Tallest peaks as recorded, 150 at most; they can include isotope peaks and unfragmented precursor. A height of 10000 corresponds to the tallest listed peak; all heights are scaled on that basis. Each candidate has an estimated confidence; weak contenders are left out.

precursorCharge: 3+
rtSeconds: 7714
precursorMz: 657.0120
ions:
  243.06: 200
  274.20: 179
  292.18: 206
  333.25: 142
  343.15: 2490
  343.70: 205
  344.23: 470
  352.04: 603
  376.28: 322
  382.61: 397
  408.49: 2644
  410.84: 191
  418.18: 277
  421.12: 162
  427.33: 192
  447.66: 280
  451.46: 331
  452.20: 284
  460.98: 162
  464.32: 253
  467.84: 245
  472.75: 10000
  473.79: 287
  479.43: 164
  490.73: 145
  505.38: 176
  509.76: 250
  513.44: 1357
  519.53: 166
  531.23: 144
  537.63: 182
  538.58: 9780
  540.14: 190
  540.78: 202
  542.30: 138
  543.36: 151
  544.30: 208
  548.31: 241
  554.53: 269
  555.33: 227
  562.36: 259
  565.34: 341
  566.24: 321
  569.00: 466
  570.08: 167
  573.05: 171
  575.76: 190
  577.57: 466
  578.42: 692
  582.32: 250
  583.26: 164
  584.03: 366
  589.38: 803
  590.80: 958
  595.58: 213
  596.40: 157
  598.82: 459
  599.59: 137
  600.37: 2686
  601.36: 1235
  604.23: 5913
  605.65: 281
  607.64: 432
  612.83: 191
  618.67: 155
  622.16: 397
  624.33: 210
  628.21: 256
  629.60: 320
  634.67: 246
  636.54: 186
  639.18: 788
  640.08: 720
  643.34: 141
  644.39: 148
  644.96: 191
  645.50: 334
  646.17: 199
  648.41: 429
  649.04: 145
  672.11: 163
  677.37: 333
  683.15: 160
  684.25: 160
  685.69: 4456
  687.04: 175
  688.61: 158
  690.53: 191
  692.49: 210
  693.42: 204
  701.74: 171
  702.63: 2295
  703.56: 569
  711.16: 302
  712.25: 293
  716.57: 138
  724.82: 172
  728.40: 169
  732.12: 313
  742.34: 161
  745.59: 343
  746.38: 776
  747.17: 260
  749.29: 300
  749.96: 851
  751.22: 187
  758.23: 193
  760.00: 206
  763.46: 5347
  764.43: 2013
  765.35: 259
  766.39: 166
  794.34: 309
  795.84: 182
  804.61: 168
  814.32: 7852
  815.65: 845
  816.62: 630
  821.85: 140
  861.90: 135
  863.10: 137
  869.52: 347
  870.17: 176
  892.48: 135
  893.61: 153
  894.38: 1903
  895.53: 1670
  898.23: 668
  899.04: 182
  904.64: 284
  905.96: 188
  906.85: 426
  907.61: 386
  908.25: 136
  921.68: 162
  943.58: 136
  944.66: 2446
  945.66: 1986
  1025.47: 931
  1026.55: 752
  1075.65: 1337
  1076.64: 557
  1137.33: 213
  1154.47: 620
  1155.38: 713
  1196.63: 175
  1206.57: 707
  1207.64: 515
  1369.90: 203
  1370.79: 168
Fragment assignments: y3 +PAR (343.15); y5 +QE (600.37); y6 +Y (763.46); y7 +M (894.38); y8 +M (1025.47); y8++ (513.44); y9 +E (1154.47); b3 +(+304.21)-LGN (589.38); b4 +L (702.63); b5 +L (815.65); b5++ (408.49); b6 +E (944.66); b6++ (472.75); b7 +M (1075.65); b7++ (538.58); b8++ +M (604.23); b9 +Y (1369.90); b9++ (685.69); b11++ +QE (814.32); y5-H2O (582.32); y6-NH3 (746.38); y5 isotope (601.36); b4 isotope (703.56); y6 isotope (764.43); y8 isotope (1026.55); b7 isotope (1076.64); b9 isotope (1370.79)
Interpretation: (+304.21)-LGNLLEMMYQEPAR (confidence 99%)
PTMs: a TMTpro tag on the N-terminus; Formula: C80[13C]7H142N20[15N]2O25S2; Precursor mass error: +0.4 ppm; Backbone bonds with an ion: 8 of 13; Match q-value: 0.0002; Organism: Mus musculus

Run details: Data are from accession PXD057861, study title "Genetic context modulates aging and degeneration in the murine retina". The material is from Mus musculus. Sample details: material: retina; mixed conditions: nine mouse strains at 4, 12 and 18 months, both sexes, plus pooled carrier channel. Protease: trypsin. Measured on Orbitrap Eclipse (CID). MS2 resolution: low (0.5 m/z tolerance).